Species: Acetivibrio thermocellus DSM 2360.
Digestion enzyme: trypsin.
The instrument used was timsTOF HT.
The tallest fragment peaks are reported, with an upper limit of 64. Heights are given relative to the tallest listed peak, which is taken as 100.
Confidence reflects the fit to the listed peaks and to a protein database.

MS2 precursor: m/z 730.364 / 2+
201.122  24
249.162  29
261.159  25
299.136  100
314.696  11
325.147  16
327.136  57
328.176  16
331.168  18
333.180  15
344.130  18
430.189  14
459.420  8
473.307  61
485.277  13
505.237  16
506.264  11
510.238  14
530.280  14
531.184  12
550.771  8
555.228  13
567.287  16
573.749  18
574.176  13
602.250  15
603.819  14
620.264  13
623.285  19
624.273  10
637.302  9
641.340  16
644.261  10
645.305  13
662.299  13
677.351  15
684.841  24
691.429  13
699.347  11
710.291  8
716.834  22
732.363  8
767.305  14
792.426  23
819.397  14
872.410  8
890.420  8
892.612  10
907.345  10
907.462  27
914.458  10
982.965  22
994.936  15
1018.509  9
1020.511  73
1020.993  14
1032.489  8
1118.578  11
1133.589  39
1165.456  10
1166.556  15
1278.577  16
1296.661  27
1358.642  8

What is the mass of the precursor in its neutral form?
1458.713 Da, the result of (m/z minus 1.00728) times 2.

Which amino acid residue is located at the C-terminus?
Lysine, written K.

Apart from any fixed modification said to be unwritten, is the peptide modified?
Modifications to report: none.

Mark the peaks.
y3 261.159
y5 473.307
y8 792.426
y10 1020.511
y11 1133.589
y12 1296.661
b2 327.136
a2 299.136

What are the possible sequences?
YYINNDGFLVGGK, 99%

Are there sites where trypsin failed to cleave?
Zero.

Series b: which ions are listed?
b2.

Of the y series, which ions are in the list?
y3, y5, y8, y10, y11 and y12.

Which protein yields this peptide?
Copper amine oxidase-like domain-containing protein (Cthe_1912, A3DGQ2), residues 316 to 328.